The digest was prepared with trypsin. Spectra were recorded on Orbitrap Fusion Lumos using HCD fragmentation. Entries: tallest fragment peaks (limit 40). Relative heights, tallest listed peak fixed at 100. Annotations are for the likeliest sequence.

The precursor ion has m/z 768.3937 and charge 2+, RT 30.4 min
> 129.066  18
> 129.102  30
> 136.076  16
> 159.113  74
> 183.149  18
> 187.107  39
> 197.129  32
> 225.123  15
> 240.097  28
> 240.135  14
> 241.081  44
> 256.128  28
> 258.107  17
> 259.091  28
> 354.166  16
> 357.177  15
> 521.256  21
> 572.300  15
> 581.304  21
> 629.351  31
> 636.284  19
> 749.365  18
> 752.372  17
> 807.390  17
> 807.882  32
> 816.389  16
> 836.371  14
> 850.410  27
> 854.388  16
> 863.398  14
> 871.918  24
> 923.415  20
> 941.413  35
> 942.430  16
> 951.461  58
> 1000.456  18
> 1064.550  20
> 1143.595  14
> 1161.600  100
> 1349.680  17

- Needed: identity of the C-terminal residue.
  Lysine, i.e. K.

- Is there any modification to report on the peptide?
  No, none.

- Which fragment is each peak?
    129.102 y1-H2O
  159.113 a2
  187.107 b2
  256.128 b3-H2O
  357.177 b4-H2O
  521.256 y5
  572.300 y11-H2O++
  581.304 y11++
  636.284 y6
  749.365 y7
  850.410 y8
  951.461 y9
  1064.550 y10
  1143.595 y11-H2O
  1161.600 y11
  1349.680 y13

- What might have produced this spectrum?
  #1 SVSTPLTTLDATSDK: 99%

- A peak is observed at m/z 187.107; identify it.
  m/z 187.107 is due to b2, that is, the first 2 residues (SV), charge 1+.

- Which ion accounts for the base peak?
  The peak at m/z 1161.600 comes from y11, that is, the last 11 residues (PLTTLDATSDK), charge 1+.

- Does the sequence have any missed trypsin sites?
  No site was missed.

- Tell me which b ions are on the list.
  b2.